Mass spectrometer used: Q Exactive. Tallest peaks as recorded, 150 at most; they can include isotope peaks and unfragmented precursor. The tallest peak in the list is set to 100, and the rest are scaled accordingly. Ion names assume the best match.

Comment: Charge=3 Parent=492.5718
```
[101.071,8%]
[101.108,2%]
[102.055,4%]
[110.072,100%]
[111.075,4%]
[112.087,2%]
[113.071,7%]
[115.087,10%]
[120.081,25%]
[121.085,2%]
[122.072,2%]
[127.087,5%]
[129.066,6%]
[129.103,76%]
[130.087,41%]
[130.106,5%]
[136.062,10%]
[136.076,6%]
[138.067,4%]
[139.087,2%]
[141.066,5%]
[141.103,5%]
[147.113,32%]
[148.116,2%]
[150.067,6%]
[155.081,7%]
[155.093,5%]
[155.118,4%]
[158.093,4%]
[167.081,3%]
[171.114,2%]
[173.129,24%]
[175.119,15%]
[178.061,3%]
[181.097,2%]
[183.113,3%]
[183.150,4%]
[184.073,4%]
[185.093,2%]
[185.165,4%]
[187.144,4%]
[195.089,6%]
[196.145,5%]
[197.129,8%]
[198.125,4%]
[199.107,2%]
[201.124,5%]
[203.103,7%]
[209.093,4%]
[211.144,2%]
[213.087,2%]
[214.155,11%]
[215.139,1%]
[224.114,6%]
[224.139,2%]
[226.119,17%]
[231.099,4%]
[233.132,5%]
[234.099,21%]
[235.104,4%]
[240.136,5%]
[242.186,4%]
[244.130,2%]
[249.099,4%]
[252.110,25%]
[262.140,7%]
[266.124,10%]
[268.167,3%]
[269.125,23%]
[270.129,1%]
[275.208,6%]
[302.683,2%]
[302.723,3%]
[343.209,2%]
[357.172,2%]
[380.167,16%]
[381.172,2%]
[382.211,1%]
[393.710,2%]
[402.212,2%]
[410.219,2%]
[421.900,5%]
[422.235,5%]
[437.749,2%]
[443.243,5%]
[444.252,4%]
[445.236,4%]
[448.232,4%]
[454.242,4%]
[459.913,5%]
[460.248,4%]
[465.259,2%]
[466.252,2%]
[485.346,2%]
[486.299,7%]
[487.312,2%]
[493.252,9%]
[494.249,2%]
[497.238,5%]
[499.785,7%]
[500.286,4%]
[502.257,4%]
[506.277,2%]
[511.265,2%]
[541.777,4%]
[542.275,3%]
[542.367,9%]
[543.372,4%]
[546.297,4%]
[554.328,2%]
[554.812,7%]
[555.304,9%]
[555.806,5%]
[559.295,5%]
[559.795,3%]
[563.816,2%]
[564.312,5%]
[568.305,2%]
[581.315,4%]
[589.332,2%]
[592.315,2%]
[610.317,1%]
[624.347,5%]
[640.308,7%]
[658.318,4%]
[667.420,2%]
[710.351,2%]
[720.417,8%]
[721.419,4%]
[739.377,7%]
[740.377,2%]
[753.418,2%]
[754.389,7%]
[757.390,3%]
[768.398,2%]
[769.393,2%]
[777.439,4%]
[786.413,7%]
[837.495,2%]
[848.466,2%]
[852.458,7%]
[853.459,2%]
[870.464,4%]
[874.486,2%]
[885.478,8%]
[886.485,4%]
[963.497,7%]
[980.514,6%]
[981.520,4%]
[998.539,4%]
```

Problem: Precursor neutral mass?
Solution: First m/z − 1.00728, then × 3: 1474.694 Da.

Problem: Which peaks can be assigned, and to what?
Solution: [(101.07, "Imm-Q"), (101.11, "Imm-K"), (102.06, "Imm-E"), (110.07, "Imm-H"), (111.08, "Imm-H M+1"), (112.09, "Imm-R-NH3"), (129.10, "y(1)-H2O"), (130.09, "y(1)-NH3"), (130.11, "y(1)-H2O M+1"), (147.11, "y(1)"), (148.12, "y(1) M+1"), (224.11, "a(3)"), (234.10, "b(3)-H2O"), (235.10, "b(3)-H2O M+1"), (244.13, "y(2)-H2O"), (252.11, "b(3)"), (262.14, "y(2)"), (380.17, "b(4)"), (381.17, "b(4) M+1"), (393.71, "y(7)-H3PO4++"), (443.24, "y(8)-H3PO4++"), (444.25, "y(4)-H3PO4"), (459.91, "prec-H3PO4+++"), (460.25, "prec-H3PO4+++ M+1"), (499.79, "y(9)-H3PO4++"), (500.29, "y(9)-H3PO4++ M+1"), (502.26, "b(10)-H3PO4++"), (563.82, "y(10)-H3PO4++"), (592.32, "b(6)"), (786.41, "y(7)-H3PO4"), (885.48, "y(8)-H3PO4"), (886.49, "y(8)-H3PO4 M+1"), (998.54, "y(9)-H3PO4")]

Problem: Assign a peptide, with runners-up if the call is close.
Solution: GGHQIVGRES(ph)LDK
Confidence: near certain, 99%
Other candidates: none

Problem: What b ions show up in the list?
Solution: b3, b4 and b6.

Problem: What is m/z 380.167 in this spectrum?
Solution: Peak at m/z 380.167, assigned b(4): the first 4 residues (GGHQ), charge 1+.

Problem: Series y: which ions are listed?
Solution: y1 and y2.